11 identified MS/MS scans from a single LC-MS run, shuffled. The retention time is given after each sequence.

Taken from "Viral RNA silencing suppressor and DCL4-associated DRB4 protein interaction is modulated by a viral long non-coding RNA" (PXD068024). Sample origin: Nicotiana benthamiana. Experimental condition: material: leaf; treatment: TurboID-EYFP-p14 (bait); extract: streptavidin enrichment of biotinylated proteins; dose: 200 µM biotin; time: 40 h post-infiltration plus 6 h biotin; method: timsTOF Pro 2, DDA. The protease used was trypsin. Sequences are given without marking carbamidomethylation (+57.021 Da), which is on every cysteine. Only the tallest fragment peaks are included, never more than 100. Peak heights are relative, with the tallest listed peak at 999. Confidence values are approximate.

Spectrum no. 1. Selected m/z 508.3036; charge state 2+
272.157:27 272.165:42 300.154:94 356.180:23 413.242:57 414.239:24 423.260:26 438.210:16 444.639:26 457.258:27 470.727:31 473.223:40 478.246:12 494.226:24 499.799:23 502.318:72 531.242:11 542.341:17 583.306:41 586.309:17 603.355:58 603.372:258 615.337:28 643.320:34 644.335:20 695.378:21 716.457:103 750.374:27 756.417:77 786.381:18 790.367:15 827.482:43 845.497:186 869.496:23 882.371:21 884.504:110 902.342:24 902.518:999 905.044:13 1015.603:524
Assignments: 502.318 [y4], 603.372 [y5], 716.457 [y6], 845.497 [y7], 423.260 [y7^2], 902.518 [y8], 300.154 [b3], 413.242 [b4], 643.320 [b6], 756.417 [b7], 869.496 [b8], 827.482 [y7-H2O], 414.239 [y7-H2O^2], 884.504 [y8-H2O], 272.157 [a3], 615.337 [a6], 499.799 [prec-NH3^2], 1015.603 [prec], 473.223 [int EITE]
First choice: IGEITEIIK
Reliability: almost certain
Close rivals: nothing close
tR = 28.0 min

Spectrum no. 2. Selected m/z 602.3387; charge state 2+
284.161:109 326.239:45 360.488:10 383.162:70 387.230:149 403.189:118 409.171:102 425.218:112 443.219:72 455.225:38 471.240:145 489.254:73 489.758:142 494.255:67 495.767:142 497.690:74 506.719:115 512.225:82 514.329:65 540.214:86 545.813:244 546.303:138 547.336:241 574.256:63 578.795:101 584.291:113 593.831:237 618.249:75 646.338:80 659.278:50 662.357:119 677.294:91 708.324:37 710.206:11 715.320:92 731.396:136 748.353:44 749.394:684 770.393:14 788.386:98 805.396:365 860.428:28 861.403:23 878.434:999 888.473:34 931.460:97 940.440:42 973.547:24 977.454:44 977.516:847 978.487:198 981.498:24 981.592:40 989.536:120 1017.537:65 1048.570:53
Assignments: 547.336 [y4], 662.357 [y5], 749.394 [y6], 878.434 [y7], 977.516 [y8], 489.254 [y8^2], 326.239 [b3], 731.396 [y6-H2O], 860.428 [y7-H2O], 861.403 [y7-NH3], 593.831 [prec-NH3^2]
First choice: LLVESDFRPK
Reliability: almost certain
Close rivals: nothing close
tR = 19.4 min

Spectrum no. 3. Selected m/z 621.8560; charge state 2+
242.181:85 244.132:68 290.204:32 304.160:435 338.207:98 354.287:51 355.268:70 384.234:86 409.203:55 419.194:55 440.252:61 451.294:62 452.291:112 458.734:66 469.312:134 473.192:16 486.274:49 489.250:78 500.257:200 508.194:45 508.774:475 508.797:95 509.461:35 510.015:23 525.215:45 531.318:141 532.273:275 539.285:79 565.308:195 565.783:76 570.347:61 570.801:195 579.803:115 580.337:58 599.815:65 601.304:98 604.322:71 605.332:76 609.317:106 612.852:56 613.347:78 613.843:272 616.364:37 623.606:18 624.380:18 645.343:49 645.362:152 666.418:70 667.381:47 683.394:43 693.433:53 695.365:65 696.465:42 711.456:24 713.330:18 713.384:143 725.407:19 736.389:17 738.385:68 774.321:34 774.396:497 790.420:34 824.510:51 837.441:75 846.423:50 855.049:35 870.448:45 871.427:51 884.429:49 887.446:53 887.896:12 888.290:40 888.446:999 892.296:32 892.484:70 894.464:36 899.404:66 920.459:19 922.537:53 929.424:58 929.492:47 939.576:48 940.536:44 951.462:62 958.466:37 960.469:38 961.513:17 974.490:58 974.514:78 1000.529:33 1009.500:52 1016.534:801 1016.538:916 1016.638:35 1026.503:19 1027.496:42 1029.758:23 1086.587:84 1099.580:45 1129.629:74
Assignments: 304.160 [y2], 419.194 [y3], 532.273 [y4], 645.362 [y5], 774.396 [y6], 888.446 [y7], 1016.538 [y8], 508.774 [y8^2], 1129.629 [y9], 565.308 [y9^2], 355.268 [b3], 469.312 [b4], 824.510 [b7], 870.448 [y7-H2O], 871.427 [y7-NH3], 500.257 [y8-NH3^2], 451.294 [b4-H2O], 452.291 [b4-NH3], 580.337 [b5-H2O], 693.433 [b6-H2O], 922.537 [b8-NH3], 612.852 [prec-H2O^2], 613.347 [prec-NH3^2]
First choice: LIKNEIIDER
Reliability: almost certain
Close rivals: nothing close
tR = 13.8 min

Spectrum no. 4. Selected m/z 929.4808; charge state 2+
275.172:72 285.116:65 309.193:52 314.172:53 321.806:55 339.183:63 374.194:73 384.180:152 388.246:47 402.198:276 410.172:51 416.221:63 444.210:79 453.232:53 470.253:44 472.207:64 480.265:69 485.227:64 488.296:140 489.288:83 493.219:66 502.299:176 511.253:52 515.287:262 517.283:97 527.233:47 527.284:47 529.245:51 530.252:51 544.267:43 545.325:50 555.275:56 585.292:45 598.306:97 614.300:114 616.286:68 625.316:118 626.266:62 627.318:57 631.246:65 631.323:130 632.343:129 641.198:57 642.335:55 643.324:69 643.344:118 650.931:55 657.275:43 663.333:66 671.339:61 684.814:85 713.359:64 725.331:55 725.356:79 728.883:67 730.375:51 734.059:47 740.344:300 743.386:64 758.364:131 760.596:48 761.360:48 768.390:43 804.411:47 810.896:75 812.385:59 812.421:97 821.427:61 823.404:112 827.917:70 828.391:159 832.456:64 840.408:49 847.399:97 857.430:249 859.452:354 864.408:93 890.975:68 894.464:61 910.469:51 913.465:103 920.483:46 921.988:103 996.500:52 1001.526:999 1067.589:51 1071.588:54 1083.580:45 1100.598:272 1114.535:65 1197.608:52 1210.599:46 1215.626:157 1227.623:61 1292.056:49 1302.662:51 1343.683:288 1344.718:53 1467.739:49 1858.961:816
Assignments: 275.172 [y2], 502.299 [y4], 859.452 [y7], 1001.526 [y9], 1100.598 [y10], 1215.626 [y11], 1343.683 [y12], 728.883 [y13^2], 402.198 [b4], 515.287 [b5], 643.344 [b6], 758.364 [b7], 857.430 [b8], 1114.535 [b11], 1227.623 [b12], 913.465 [y8-NH3], 1083.580 [y10-NH3], 1197.608 [y11-H2O], 663.333 [y12-H2O^2], 827.917 [y15-NH3^2], 840.408 [b8-NH3], 910.469 [b9-H2O], 1210.599 [b12-NH3], 730.375 [a7], 920.483 [prec-H2O^2], 472.207 [int DIEN]
First choice: VSTNIQDVAADIENIQK
Reliability: almost certain
Close rivals: nothing close
tR = 36.0 min

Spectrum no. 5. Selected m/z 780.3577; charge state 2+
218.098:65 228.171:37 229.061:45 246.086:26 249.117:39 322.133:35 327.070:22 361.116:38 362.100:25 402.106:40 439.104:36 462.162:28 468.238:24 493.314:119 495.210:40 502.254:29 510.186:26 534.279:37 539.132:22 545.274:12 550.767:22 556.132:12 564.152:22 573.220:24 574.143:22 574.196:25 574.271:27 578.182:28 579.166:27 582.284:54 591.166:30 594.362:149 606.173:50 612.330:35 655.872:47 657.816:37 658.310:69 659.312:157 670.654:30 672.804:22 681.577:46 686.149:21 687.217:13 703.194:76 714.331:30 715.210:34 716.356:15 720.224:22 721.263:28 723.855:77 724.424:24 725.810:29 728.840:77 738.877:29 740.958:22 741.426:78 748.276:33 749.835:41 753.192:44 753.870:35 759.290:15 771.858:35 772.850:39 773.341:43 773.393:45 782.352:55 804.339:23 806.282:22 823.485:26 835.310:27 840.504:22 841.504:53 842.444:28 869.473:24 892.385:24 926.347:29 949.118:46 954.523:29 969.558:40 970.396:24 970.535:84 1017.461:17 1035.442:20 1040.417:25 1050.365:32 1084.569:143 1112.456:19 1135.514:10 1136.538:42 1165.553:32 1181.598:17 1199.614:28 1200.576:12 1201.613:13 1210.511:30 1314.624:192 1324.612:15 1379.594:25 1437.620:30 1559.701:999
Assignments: 493.314 [y4], 594.362 [y5], 741.426 [y6], 840.504 [y7], 969.558 [y8], 1084.569 [y9], 1199.614 [y10], 1314.624 [y11], 657.816 [y11^2], 246.086 [b2], 361.116 [b3], 591.166 [b5], 720.224 [b6], 823.485 [y7-NH3], 534.279 [y9-NH3^2], 1181.598 [y10-H2O], 714.331 [y12-H2O^2], 229.061 [b2-NH3], 574.143 [b5-NH3], 703.194 [b6-NH3], 1050.365 [b9-NH3], 218.098 [a2], 771.858 [prec-NH3^2], 1559.701 [prec], 362.100 [int MDD]
First choice: NMDDDEVFTFAKK
Reliability: almost certain
Close rivals: nothing close
tR = 24.6 min

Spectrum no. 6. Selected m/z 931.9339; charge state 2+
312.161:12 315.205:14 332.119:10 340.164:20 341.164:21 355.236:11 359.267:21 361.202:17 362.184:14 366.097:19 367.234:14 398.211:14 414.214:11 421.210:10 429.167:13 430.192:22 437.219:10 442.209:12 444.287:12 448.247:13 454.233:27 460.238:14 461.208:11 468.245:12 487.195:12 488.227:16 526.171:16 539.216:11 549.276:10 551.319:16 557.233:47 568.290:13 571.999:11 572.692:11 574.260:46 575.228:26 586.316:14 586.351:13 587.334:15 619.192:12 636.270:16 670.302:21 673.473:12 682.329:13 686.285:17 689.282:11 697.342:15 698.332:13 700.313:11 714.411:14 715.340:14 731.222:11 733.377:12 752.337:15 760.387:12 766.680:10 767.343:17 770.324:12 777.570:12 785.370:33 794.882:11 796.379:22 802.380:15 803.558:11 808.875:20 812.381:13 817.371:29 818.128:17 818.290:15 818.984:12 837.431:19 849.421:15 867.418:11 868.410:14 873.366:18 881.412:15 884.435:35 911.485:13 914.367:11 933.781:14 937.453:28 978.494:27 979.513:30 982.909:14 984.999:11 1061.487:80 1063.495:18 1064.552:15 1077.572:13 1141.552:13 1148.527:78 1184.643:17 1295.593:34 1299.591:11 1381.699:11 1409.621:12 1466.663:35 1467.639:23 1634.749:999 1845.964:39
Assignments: 468.245 [y4], 670.302 [y6], 817.371 [y7], 1061.487 [y9], 1148.527 [y10], 1295.593 [y11], 1409.621 [y12], 1466.663 [y13], 1634.749 [y15], 867.418 [y16^2], 454.233 [b5], 715.340 [b7], 802.380 [b8], 808.875 [y15-H2O^2], 697.342 [b7-H2O], 881.412 [b9-H2O], 340.164 [int PAGN], 574.260 [int PAGNFS]
First choice: EVPAGNFSPFFSDSYAK
Reliability: almost certain
Close rivals: nothing close
tR = 38.0 min

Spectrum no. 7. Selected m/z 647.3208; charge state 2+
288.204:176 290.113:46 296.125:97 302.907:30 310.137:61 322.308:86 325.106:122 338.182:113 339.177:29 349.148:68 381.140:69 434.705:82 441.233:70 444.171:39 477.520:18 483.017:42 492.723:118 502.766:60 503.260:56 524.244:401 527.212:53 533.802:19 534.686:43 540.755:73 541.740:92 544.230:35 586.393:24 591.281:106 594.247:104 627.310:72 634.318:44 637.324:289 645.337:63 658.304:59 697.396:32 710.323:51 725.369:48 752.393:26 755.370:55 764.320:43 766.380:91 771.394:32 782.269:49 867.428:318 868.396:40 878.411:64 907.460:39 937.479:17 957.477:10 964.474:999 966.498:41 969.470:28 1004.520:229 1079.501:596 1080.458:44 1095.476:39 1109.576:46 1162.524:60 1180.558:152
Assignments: 338.182 [y2], 524.244 [y4], 637.324 [y5], 766.380 [y6], 867.428 [y7], 964.474 [y8], 1079.501 [y9], 1180.558 [y10], 1162.524 [y10-H2O], 752.393 [b7-H2O], 441.233 [int PTEL]
First choice: ITDPTELADYR
Reliability: almost certain
Close rivals: nothing close
tR = 21.4 min

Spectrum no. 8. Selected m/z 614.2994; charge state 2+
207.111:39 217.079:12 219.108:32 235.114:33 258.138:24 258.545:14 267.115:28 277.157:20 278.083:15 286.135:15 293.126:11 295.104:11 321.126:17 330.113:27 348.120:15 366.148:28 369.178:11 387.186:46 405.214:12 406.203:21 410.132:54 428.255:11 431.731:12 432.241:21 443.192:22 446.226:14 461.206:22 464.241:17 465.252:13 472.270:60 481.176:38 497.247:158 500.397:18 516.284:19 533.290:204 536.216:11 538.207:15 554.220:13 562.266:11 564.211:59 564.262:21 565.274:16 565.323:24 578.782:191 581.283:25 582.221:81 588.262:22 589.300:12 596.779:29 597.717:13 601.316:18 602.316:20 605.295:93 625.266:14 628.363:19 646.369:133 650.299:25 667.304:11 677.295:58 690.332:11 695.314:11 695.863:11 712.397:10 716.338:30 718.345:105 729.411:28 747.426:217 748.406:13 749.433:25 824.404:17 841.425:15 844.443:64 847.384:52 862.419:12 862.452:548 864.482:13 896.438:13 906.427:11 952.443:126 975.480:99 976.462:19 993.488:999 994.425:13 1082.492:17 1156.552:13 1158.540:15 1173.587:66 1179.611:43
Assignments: 533.290 [y4], 646.369 [y5], 747.426 [y6], 862.452 [y7], 431.731 [y7^2], 993.488 [y8], 497.247 [y8^2], 1156.552 [y9], 578.782 [y9^2], 366.148 [b3], 481.176 [b4], 582.221 [b5], 695.314 [b6], 952.443 [b8], 387.186 [y3-H2O], 628.363 [y5-H2O], 729.411 [y6-H2O], 844.443 [y7-H2O], 975.480 [y8-H2O], 976.462 [y8-NH3], 564.211 [b5-H2O], 677.295 [b6-H2O], 207.111 [a2], 605.295 [prec-H2O^2], 330.113 [int MDT-H2O], 348.120 [int MDT], 461.206 [int MDTI]
First choice: AYMDTIKEEK
Reliability: almost certain
Close rivals: nothing close
tR = 10.7 min

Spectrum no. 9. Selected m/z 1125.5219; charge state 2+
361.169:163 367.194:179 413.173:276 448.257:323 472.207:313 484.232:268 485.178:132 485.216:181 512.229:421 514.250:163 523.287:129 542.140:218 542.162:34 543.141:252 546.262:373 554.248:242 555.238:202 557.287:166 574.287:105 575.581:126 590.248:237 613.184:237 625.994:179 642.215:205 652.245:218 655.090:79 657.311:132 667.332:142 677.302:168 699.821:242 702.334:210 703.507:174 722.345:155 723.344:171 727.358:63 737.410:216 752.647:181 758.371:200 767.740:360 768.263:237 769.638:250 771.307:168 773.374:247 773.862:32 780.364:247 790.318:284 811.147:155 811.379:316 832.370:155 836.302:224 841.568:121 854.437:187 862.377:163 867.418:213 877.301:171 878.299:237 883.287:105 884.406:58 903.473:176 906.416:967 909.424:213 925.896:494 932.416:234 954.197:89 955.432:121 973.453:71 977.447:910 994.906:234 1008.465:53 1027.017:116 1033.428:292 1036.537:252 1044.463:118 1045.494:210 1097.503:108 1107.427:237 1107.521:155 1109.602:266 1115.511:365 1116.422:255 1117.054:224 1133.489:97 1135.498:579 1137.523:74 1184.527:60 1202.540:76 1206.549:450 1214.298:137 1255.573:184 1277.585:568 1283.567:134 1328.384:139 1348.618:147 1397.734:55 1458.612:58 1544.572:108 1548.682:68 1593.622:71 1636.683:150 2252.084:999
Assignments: 546.262 [y4], 677.302 [y5], 906.416 [y7], 977.447 [y8], 1135.498 [y10], 1206.549 [y11], 1277.585 [y12], 1348.618 [y13], 1548.682 [y15], 702.334 [b7], 773.374 [b8], 973.453 [b10], 1115.511 [b12], 1202.540 [b13], 484.232 [b5-H2O], 884.406 [b9-H2O], 955.432 [b10-H2O], 1097.503 [b12-H2O], 1184.527 [b13-H2O], 1255.573 [b14-H2O]
First choice: LSETAEAAEAAASAAQTMNEQR
Reliability: almost certain
Close rivals: nothing close
tR = 27.6 min

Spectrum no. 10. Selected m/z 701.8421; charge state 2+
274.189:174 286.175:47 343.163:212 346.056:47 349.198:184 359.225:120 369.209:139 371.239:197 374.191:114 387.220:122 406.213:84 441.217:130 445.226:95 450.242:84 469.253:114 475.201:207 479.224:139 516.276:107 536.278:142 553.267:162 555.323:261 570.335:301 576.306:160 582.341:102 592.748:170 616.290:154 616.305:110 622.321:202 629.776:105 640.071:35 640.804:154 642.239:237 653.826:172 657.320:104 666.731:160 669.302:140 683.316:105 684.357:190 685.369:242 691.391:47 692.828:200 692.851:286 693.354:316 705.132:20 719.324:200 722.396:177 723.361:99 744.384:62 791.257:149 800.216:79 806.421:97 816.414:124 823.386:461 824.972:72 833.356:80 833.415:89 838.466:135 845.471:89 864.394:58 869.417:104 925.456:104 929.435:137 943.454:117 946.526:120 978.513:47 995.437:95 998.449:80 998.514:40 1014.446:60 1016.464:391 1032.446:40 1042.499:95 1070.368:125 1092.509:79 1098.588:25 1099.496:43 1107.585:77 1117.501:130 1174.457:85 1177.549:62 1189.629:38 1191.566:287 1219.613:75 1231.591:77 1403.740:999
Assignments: 274.189 [y2], 371.239 [y3], 570.335 [y5], 685.369 [y6], 929.435 [y8], 1016.464 [y9], 1117.501 [y10], 286.175 [b3], 387.220 [b4], 833.356 [b8], 1032.446 [b10], 998.449 [y9-H2O], 1099.496 [y10-H2O], 369.209 [b4-H2O], 1014.446 [b10-H2O], 692.828 [prec-H2O^2]
First choice: TALTSDEDAQPVR
Reliability: almost certain
Close rivals: nothing close
tR = 11.0 min

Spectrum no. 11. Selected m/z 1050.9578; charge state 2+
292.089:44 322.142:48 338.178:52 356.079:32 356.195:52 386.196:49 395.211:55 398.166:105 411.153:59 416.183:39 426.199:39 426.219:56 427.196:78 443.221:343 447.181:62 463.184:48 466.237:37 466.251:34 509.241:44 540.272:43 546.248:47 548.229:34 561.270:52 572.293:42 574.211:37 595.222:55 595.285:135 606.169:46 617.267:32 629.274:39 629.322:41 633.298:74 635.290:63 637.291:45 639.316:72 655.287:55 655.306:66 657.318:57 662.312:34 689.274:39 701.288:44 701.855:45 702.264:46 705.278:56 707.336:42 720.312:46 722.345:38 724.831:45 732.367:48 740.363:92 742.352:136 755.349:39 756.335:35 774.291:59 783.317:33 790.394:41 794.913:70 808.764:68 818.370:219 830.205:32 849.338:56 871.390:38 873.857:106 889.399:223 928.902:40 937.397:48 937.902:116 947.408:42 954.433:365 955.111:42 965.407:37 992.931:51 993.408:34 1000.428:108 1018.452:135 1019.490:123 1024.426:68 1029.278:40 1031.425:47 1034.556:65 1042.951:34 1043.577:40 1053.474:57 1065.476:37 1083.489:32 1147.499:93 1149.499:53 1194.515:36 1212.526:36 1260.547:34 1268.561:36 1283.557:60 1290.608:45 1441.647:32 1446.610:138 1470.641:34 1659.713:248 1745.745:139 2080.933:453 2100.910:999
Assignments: 338.178 [y2], 395.211 [y3], 466.237 [y4], 595.285 [y5], 742.352 [y6], 954.433 [y8], 1083.489 [y9], 1212.526 [y10], 1283.557 [y11], 1446.610 [y12], 1745.745 [y15], 937.397 [y16^2], 356.195 [b3], 443.221 [b4], 540.272 [b5], 655.306 [b6], 818.370 [b7], 889.399 [b8], 1018.452 [b9], 1147.499 [b10], 1065.476 [y9-H2O], 1194.515 [y10-H2O], 928.902 [y16-NH3^2], 992.931 [y17-NH3^2], 426.199 [b4-NH3], 637.291 [b6-H2O], 871.390 [b8-H2O], 1000.428 [b9-H2O], 2100.910 [prec], 463.184 [int SPDY], 705.278 [int PDYAEE]
First choice: VQQSPDYAEEPDFEAGYR
Reliability: almost certain
Close rivals: nothing close
tR = 21.2 min